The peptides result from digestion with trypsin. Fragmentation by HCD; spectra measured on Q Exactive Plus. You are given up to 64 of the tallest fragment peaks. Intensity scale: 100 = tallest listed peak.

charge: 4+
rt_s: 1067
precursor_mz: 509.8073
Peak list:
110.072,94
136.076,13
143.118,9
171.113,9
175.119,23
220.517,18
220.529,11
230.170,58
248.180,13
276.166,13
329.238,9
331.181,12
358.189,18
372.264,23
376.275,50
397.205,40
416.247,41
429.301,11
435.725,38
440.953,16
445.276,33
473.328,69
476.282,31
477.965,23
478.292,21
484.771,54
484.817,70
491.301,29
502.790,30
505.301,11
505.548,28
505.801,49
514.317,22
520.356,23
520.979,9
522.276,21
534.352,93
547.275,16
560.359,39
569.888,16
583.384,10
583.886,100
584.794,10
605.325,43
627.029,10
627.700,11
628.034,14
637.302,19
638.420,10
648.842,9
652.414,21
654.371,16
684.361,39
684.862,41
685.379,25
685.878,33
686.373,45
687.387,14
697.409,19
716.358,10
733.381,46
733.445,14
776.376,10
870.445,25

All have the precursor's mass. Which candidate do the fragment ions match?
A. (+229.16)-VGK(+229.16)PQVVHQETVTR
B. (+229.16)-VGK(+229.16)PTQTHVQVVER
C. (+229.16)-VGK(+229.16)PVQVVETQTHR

A = (+229.16)-VGK(+229.16)PQVVHQETVTR. The number of matched b and y ions is 15 for A, 3 for B and 7 for C.

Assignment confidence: high
Fragment annotation: 110.07 immonium H, 175.12 y1, 230.17 cleaved tag, 276.17 y2, 329.24 b1, 358.19 y6-18^2+, 372.26 b3^2+, 435.73 y7^2+, 476.28 y4, 477.97 b9^3+, 484.82 b5^2+, 505.30 precursor-18^4+, 505.55 precursor-17^4+, 505.80 precursor-17^4+ 13C, 520.98 b10^3+, 534.35 b6^2+, 583.89 b7^2+, 605.33 y5, 652.41 b8^2+, 716.36 y6-17, 733.38 y6, 870.45 y7